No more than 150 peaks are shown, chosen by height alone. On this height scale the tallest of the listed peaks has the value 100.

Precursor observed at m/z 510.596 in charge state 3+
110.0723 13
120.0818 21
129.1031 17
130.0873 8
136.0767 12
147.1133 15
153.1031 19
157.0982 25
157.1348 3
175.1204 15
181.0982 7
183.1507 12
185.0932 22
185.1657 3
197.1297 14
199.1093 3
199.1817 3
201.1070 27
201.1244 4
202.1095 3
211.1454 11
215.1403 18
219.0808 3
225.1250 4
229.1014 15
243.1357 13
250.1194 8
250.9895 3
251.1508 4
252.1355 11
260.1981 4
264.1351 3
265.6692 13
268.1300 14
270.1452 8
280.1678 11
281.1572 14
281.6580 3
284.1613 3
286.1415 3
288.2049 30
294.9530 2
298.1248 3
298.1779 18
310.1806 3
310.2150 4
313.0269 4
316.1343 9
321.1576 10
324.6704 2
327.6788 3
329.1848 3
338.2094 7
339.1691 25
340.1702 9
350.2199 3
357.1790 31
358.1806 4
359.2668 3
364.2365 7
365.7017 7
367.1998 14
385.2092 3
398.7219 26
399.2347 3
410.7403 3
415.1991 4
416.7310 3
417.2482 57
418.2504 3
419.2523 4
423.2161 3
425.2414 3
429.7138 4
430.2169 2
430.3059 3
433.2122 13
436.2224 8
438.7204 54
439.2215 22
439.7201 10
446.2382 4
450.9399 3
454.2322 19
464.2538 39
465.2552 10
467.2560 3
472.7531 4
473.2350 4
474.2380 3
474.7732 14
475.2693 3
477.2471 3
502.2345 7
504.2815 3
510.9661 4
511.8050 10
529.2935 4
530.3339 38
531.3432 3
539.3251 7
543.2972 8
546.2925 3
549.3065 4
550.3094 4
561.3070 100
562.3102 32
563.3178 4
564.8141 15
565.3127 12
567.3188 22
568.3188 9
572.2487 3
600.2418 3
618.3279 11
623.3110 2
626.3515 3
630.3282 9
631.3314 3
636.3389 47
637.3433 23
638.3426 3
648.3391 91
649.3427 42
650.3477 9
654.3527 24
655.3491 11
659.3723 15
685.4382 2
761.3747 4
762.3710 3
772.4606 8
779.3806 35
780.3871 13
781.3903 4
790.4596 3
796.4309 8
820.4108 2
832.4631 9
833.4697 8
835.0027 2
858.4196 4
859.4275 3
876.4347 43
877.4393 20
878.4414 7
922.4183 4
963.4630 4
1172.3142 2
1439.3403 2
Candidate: SPTAPLSPMSPPGYK
How sure: 0.99
Molecular formula: C69H108N16O21S; Cleavages seen: 13 of 14; Measured neutral mass: 1528.766 Da; Residues whose order the peaks leave open: S1-P2
Peaks accounted for: 147.1133 y1; 310.1806 y2; 367.1998 y3; 464.2538 y4; 561.3070 y5; 281.1572 y5²⁺; 648.3391 y6; 324.6704 y6²⁺; 779.3806 y7; 876.4347 y8; 438.7204 y8²⁺; 963.4630 y9; 185.0932 b2; 286.1415 b3; 357.1790 b4; 454.2322 b5; 567.3188 b6; 654.3527 b7; 129.1031 y1-H2O; 130.0873 y1-NH3; 630.3282 y6-H2O; 761.3747 y7-H2O; 858.4196 y8-H2O; 429.7138 y8-H2O²⁺; 473.2350 y9-H2O²⁺; 268.1300 b3-H2O; 339.1691 b4-H2O; 436.2224 b5-H2O; 549.3065 b6-H2O; 636.3389 b7-H2O; 157.0982 a2; 329.1848 a4; 539.3251 a6; 626.3515 a7; 181.0982 internal PT-H2O; 183.1507 internal PL-CO; 199.1093 internal PT; 201.1070 internal PM-CO; 201.1244 internal LS; 211.1454 internal PL; 219.0808 internal MS; 229.1014 internal PM; 252.1355 internal PPG; 270.1452 internal PTA; 280.1678 internal PLS-H2O; 298.1248 internal SPM-H2O; 298.1779 internal PLS; 316.1343 internal SPM; 415.1991 internal PPGY; 136.0767 immonium Y; 202.1095 internal PM-CO 13C; 281.6580 y5²⁺ 13C; 340.1702 b4-H2O 13C; 358.1806 b4 13C; 430.2169 y8-H2O²⁺ 13C; 439.2215 y8²⁺ 13C; 439.7201 y8²⁺ 13C2; 465.2552 y4 13C; 562.3102 y5 13C; 563.3178 y5 13C2; 568.3188 b6 13C; 631.3314 y6-H2O 13C; 637.3433 b7-H2O 13C; 638.3426 b7-H2O 13C2; 649.3427 y6 13C; 650.3477 y6 13C2; 762.3710 y7-H2O 13C; 780.3871 y7 13C; 781.3903 y7 13C2; 859.4275 y8-H2O 13C; 877.4393 y8 13C; 878.4414 y8 13C2

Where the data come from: Material from Homo sapiens was analysed. Frag. method: HCD.